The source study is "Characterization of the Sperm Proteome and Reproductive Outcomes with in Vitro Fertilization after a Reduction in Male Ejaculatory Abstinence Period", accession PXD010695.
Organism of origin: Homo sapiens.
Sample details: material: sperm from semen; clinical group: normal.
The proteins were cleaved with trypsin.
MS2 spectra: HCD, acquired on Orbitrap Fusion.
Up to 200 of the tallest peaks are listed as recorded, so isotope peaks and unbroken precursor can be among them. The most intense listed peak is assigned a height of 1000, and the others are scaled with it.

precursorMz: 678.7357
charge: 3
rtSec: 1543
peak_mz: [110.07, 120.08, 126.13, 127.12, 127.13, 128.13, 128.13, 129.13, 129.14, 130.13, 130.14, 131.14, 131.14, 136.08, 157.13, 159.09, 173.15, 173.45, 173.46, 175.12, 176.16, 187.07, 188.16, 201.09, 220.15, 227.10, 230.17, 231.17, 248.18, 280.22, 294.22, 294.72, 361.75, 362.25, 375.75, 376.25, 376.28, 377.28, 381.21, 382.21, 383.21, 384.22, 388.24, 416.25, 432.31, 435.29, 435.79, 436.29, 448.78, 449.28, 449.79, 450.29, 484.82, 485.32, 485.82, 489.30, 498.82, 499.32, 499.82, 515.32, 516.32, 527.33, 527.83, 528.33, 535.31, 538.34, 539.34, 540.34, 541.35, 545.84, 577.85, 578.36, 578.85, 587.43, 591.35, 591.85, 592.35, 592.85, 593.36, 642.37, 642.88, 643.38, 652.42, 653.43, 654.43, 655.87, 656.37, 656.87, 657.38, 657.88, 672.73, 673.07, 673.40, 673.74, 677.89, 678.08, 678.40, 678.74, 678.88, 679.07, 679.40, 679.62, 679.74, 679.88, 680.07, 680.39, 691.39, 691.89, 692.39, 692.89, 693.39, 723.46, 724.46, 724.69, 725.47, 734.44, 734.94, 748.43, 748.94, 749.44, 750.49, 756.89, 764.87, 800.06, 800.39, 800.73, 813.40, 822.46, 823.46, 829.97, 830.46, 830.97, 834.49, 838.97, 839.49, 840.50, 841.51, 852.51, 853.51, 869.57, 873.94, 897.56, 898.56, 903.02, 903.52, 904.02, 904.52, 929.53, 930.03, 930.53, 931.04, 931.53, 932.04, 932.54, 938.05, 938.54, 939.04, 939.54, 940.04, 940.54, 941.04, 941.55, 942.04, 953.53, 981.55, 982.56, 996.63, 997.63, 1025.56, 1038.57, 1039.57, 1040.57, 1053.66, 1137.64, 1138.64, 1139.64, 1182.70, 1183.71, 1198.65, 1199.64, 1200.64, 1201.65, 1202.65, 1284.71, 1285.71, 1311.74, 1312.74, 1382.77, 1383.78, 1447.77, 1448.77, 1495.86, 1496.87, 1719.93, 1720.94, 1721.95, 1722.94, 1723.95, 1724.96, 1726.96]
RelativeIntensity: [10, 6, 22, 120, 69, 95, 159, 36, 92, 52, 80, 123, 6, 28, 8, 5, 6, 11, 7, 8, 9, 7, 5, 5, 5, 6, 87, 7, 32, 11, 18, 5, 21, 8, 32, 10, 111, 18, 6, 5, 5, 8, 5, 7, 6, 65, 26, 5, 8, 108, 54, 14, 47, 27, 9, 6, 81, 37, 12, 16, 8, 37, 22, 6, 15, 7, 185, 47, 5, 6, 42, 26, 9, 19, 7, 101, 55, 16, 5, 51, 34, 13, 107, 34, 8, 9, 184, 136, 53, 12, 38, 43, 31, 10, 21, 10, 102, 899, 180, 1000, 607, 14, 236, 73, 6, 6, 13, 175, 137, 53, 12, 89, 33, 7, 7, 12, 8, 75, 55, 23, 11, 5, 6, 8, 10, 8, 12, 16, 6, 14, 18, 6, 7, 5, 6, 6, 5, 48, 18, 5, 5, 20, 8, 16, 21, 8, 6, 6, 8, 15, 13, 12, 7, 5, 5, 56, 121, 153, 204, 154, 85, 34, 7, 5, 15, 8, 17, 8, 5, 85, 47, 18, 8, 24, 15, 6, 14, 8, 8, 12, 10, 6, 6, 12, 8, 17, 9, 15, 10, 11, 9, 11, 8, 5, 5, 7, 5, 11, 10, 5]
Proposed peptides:
#1 [TMT6plex]-K[TMT6plex]YFVGEEALYK[TMT6plex] 99%
Theoretical neutral mass: 2033.1806 Da; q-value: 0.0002; Protein: Actin-related protein T2 (ACTRT2, Q8TDY3); Location: 55-65; Neutral mass: 2033.185 Da
Peak annotations: F immonium at 120.08, reporter at 126.13, reporter at 127.12, reporter at 127.13, reporter at 128.13, reporter at 128.13, reporter at 129.13, reporter at 129.14, reporter at 130.13, reporter at 130.14, reporter at 131.14, reporter at 131.14, Y immonium at 136.08, int GE at 187.07, int EA at 201.09, whole tag at 230.17, whole tag iso1 at 231.17, b(1)^2+ at 294.22, b(1)^2+ iso1 at 294.72, b(2)^2+ at 375.75, b(2)^2+ iso1 at 376.25, y(1) at 376.28, y(1) iso1 at 377.28, b(3)^2+ at 449.28, b(3)^2+ iso1 at 449.79, b(3)^2+ iso2 at 450.29, b(4)^2+ at 498.82, b(4)^2+ iso1 at 499.32, b(4)^2+ iso2 at 499.82, b(5)^2+ at 527.33, b(5)^2+ iso1 at 527.83, b(5)^2+ iso2 at 528.33, y(2) at 539.34, y(2) iso1 at 540.34, y(2) iso2 at 541.35, b(1) at 587.43, b(6)^2+ at 591.85, b(6)^2+ iso1 at 592.35, b(6)^2+ iso2 at 592.85, b(6)^2+ iso3 at 593.36, y(3) at 652.42, y(3) iso1 at 653.43, y(3) iso2 at 654.43, b(7)^2+ at 656.37, b(7)^2+ iso1 at 656.87, b(7)^2+ iso2 at 657.38, b(7)^2+ iso3 at 657.88, prec-18^3+ at 672.73, prec-18^3+ iso1 at 673.07, prec-18^3+ iso2 at 673.40, prec-18^3+ iso3 at 673.74, prec^3+ at 678.74, prec^3+ iso1 at 679.07, prec^3+ iso2 at 679.40, prec^3+ iso3 at 679.74, b(8)^2+ at 691.89, b(8)^2+ iso1 at 692.39, b(8)^2+ iso2 at 692.89, b(8)^2+ iso3 at 693.39, y(4) at 723.46, y(4) iso1 at 724.46, y(4) iso2 at 725.47, b(9)^2+ at 748.43, b(9)^2+ iso1 at 748.94, b(9)^2+ iso2 at 749.44, b(2) at 750.49, b(10)^2+ at 829.97, b(10)^2+ iso1 at 830.46, b(10)^2+ iso2 at 830.97, y(5)-18 at 834.49, y(5) at 852.51, y(5) iso1 at 853.51, a(3) at 869.57, b(3) at 897.56, b(3) iso1 at 898.56, y(6) at 981.55, y(6) iso1 at 982.56, b(4) at 996.63, b(4) iso1 at 997.63, y(7) at 1038.57, y(7) iso1 at 1039.57, y(7) iso2 at 1040.57, b(5) at 1053.66, y(8) at 1137.64, y(8) iso1 at 1138.64, y(8) iso2 at 1139.64, b(6) at 1182.70, b(6) iso1 at 1183.71, y(9) at 1284.71, y(9) iso1 at 1285.71, b(7) at 1311.74, b(7) iso1 at 1312.74, b(8) at 1382.77, b(8) iso1 at 1383.78, y(10) at 1447.77, y(10) iso1 at 1448.77, b(9) at 1495.86, b(9) iso1 at 1496.87